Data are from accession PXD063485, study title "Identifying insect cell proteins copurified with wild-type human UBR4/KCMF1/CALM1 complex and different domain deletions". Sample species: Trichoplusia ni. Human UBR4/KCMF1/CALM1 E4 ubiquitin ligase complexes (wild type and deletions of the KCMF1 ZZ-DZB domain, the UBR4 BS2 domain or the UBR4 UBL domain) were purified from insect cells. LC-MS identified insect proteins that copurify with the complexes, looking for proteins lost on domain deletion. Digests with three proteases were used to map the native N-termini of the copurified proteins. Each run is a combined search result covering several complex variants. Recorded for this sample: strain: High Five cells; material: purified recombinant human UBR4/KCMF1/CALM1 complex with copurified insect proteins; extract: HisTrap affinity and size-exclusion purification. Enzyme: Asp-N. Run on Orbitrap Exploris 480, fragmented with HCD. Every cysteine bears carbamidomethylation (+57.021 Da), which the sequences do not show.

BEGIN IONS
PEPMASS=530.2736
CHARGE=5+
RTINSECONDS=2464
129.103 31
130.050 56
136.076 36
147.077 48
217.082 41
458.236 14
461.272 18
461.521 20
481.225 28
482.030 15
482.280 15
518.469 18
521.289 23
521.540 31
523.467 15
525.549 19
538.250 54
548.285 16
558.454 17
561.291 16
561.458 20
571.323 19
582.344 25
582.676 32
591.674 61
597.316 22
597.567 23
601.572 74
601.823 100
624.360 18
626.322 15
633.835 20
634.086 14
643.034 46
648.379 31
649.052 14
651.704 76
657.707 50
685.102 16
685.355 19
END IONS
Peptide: DEWRPAERQTPKKPQDNLRPEG
Reliability: possible
Fragment matches: 217.082 is a2; 685.355 is y6; 571.323 is y5; 458.236 is y4